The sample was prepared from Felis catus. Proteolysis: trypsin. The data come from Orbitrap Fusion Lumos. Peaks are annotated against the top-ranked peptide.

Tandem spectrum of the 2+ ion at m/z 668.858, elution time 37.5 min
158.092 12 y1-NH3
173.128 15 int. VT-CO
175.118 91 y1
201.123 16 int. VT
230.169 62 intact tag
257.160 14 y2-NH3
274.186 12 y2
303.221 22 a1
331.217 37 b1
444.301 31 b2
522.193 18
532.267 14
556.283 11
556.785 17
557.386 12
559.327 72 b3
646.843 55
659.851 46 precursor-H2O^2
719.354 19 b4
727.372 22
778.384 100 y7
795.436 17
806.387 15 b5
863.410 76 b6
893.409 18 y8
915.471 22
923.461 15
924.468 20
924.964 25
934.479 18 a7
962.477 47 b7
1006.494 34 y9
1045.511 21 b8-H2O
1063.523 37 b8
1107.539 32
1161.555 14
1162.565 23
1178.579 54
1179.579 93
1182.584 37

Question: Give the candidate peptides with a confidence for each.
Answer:
#1 [TMT6plex]-TLDC[Carbamidomethyl]SGVTVR | 99%

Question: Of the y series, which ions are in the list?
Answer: y1, y2, y7, y8 and y9.